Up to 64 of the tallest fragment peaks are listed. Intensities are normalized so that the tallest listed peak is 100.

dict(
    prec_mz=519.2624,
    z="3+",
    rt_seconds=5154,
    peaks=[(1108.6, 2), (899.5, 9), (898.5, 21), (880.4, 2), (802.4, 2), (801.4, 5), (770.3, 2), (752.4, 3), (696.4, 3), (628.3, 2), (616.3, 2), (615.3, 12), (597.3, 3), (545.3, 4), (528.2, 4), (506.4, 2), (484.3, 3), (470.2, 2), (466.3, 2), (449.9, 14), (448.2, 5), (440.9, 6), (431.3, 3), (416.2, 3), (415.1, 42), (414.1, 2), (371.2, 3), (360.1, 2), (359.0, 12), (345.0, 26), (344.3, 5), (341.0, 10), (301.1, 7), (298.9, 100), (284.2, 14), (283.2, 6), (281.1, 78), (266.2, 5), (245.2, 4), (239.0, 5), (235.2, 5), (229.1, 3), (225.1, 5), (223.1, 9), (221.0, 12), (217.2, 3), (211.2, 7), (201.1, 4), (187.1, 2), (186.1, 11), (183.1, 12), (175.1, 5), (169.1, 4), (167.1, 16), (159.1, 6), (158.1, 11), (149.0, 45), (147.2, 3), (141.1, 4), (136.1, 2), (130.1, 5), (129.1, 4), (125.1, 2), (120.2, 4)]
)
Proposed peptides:
- NADFPLPWSIMHK, probability 99%
Modified residues: none; Formula: C73H106N18O18S; Calculated mass: 1554.7653 Da; Mass error: +0.0 ppm; Explained intensity: 32%; Bond coverage: 10 of 12; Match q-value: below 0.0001
Assignments:
y3+	415.1
y7+	898.5
y2+	284.2
y7++	449.9
y5+	615.3
b2+	186.1
a2+	158.1
y7+ isotope	899.5
b3+	301.1
b3-H2O+	283.2
y2-H2O+	266.2
y1-NH3+	130.1
y6+	801.4
b4+	448.2
b2-NH3+	169.1
b5+	545.3
F immonium	120.2
y1-H2O+	129.1
y1+	147.2
y3+ isotope	416.2
y5-H2O+	597.3
y5+ isotope	616.3
y9+	1108.6
y6+ isotope	802.4
y7-H2O+	880.4

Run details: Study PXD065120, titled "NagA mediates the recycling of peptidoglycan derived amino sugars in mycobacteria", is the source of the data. The origin of the sample is Mycolicibacterium smegmatis. Conditions of this sample: material: whole cells; medium: Middlebrook 7H9; time: mid-exponential phase (OD600 0.8); genotype: nagA deletion mutant. enzyme=trypsin. What were the spectra measured on? Orbitrap Fusion. Fragment tolerance: 0.5 m/z.